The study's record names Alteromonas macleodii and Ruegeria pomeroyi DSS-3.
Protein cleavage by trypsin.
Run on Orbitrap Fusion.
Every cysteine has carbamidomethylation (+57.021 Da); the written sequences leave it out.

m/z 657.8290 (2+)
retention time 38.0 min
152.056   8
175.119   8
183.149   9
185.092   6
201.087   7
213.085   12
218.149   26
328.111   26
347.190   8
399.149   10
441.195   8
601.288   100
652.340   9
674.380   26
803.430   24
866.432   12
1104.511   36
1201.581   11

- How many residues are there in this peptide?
  It has 13 residues.

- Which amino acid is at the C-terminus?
  K, lysine.

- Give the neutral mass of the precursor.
  Neutral mass = 2 × (m/z − 1.00728) = 1313.643 Da.

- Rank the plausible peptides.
  LPDDAEAGKAEAK
Probability: 99%

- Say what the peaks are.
  218.149 = y(2) | 347.190 = y(3) | 674.380 = y(7) | 803.430 = y(8) | 1104.511 = y(11) | 1201.581 = y(12) | 601.288 = y(12)++ | 441.195 = b(4) | 183.149 = a(2) | 185.092 = internal-PD-CO | 201.087 = internal-AE | 213.085 = internal-PD | 328.111 = internal-PDD | 399.149 = internal-PDDA

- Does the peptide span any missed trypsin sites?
  Cleavage was missed after K9, for a total of 1.

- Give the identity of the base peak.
  m/z 601.288 represents y(12)++, namely the last 12 residues (PDDAEAGKAEAK), charge 2+.